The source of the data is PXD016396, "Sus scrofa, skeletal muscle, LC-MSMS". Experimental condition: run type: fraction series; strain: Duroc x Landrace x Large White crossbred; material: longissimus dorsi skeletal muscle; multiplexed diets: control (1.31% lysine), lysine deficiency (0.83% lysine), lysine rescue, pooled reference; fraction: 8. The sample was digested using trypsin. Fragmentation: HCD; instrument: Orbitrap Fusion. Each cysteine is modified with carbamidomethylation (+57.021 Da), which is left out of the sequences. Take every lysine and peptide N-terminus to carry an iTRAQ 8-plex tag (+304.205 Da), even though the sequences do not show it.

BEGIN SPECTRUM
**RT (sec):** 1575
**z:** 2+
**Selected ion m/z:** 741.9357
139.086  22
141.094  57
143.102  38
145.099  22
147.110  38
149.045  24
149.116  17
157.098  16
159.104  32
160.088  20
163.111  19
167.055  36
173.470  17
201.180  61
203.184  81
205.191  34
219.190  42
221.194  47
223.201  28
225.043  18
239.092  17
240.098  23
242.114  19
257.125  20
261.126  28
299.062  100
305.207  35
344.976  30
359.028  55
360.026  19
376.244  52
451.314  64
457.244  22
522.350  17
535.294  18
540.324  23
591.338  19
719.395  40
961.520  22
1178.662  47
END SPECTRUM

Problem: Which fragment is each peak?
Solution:
451.314 y1
522.350 y2
376.244 b1
591.338 b4
719.395 b5
961.520 b7

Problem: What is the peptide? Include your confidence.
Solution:
1. ASGAQLEAK (99%)

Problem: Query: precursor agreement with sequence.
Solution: Theoretical m/z 741.9404; mass error -6.4 ppm.